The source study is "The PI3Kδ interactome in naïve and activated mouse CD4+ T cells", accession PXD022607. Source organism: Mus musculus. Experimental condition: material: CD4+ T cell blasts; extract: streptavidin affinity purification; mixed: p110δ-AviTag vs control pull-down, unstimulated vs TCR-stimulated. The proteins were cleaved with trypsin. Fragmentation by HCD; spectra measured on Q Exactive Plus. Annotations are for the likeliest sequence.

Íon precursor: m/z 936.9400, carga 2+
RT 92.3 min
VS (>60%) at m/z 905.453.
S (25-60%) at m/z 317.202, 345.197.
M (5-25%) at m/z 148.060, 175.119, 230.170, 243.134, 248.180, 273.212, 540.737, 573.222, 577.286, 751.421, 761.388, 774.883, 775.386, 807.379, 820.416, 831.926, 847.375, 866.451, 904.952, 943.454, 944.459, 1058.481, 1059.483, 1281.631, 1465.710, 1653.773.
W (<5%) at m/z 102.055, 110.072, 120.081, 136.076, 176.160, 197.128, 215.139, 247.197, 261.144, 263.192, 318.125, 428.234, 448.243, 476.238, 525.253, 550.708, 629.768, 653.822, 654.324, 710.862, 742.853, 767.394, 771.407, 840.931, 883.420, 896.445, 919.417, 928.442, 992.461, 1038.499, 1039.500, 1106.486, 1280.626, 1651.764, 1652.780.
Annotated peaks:
345.197	b1+
317.202	a1+
230.170	whole tag
243.134	y2-H2O+
148.060	y1+
577.286	b3+
261.144	y2+
767.394	y6+
476.238	b2+
102.055	immonium E
1106.486	b8+
448.243	a2+
Peptide matches:
1) [TMT6plex]-DMTLEGDDLILEIE + a potassium ion in place of a proton (+37.956 Da) (site open) [fairly confident]
Observed mass: 1871.865 Da